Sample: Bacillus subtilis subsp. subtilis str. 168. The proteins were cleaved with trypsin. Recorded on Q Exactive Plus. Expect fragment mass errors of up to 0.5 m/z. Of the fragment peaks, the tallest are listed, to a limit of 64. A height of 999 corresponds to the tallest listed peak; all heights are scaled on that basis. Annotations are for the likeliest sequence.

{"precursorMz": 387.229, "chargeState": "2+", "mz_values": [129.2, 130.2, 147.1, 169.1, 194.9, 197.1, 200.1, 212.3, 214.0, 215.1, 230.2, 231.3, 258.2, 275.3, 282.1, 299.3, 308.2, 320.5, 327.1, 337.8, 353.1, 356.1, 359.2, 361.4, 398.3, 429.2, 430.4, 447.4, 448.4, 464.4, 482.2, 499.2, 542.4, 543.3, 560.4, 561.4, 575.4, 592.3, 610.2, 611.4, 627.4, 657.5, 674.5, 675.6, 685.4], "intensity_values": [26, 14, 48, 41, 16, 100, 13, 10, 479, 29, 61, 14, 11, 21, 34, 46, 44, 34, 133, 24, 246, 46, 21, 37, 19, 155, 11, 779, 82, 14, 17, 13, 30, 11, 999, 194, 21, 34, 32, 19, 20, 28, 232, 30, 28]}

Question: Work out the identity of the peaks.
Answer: 129.2 (y1-18) | 147.1 (y1) | 197.1 (b2-17) | 214.0 (b2) | 275.3 (y2) | 299.3 (a3) | 327.1 (b3) | 337.8 (y6^2) | 359.2 (y3-17) | 429.2 (y4-18) | 430.4 (y4-18 M+1) | 447.4 (y4) | 448.4 (y4 M+1) | 542.4 (y5-18) | 560.4 (y5) | 561.4 (y5 M+1) | 610.2 (b6-17) | 627.4 (b6) | 657.5 (y6-17) | 674.5 (y6) | 675.6 (y6 M+1)

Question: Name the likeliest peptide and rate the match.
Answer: VNIATQK
Conf.: high

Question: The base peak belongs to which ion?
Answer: m/z 560.4 is due to y5, that is, the last 5 residues (IATQK), charge 1+.

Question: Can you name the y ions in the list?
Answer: y1, y2, y4, y5 and y6.

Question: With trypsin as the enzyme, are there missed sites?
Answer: Zero missed sites.

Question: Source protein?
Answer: Cell wall-associated protease (wprA, P54423), residues 780 to 786.